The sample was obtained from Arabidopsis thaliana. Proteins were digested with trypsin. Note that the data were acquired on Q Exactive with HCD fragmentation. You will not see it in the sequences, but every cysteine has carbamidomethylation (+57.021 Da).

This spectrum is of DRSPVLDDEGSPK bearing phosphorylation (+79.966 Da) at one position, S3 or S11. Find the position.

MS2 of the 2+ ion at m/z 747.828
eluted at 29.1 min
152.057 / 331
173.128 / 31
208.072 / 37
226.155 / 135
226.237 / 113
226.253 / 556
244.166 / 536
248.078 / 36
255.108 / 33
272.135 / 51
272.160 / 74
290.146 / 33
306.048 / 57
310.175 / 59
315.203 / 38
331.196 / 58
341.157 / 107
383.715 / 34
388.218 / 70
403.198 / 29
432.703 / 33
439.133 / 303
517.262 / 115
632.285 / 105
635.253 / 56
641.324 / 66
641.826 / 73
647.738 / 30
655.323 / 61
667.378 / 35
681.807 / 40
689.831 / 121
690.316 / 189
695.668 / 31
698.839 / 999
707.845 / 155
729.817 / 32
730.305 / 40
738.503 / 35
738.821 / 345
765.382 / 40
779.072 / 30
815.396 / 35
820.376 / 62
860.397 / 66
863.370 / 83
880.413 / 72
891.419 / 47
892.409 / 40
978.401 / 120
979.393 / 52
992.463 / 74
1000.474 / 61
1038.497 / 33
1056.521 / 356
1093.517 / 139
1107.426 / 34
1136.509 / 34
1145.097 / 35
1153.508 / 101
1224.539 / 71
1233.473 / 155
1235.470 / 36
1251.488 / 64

Result: site S3, DRS[Phospho]PVLDDEGSPK. Ion(s) b_3 at 439.133, b_8 at 978.401 and y_10 at 1056.521: match for S3, no match for S11.

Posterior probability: 99%
Peak assignments: 698.839 [precursor-H3PO4²⁺] | 244.166 [y_2] | 1056.521 [y_10] | 738.821 [precursor-H2O²⁺] | 439.133 [b_3] | 690.316 [y_12²⁺] | 1233.473 [b_11-H2O] | 226.155 [y_2-H2O] | 978.401 [b_8] | 517.262 [y_5] | 341.157 [b_3-H3PO4] | 632.285 [y_6] | 1153.508 [b_11-H3PO4] | 863.370 [b_7] | 641.826 [y_12-H3PO4²⁺+i] | 880.413 [b_8-H3PO4] | 388.218 [y_4] | 641.324 [y_12-H3PO4²⁺] | 860.397 [y_8] | 1251.488 [b_11] | 331.196 [y_3] | 635.253 [b_5] | 272.135 [b_2] | 765.382 [b_7-H3PO4] | 681.807 [y_12-NH3²⁺] | 1107.426 [b_9] | 1038.497 [y_10-H2O] | 255.108 [b_2-NH3]